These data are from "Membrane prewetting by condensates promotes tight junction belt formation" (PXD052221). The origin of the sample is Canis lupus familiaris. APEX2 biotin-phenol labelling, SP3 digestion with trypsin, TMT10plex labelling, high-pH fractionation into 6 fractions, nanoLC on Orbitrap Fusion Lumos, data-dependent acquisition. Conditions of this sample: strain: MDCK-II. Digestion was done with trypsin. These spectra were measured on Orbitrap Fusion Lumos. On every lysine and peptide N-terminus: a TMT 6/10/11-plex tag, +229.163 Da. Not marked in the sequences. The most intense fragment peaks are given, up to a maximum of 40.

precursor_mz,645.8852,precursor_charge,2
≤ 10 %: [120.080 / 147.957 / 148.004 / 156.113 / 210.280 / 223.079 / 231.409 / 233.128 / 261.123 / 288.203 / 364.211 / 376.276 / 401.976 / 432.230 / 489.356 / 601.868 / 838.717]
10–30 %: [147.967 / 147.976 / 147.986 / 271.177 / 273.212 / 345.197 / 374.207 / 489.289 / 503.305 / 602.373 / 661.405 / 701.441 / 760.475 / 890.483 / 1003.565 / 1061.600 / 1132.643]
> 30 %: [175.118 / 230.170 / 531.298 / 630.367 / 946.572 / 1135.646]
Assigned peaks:
mz,ion
175.118,y1 +R
288.203,y2 +L
661.405,y5 +PYL
760.475,y6 +V
946.572,y8 +SV
345.197,b1 +D
432.230,b2 +S
531.298,b3 +V
630.367,b4 +V
890.483,b6 +PY
1003.565,b7 +L
271.177,y2-NH3
503.305,a3
602.373,a4
233.128,internal-PY-CO
261.123,internal-PY
374.207,internal-PYL
230.170,intact tag
Top hit: DSVVPYLLR
Reliability: 99%
Modified residues: only the fixed ones
Error: +0.9 ppm
Bond coverage: 7 of 8
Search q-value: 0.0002
From protein: Phosphatidylinositol 4-kinase alpha (PI4KA, A0A8C0PHD8)
Position in protein: 254-262
Neutral mass: 1289.756 Da
Order not shown by the fragments: P5-Y6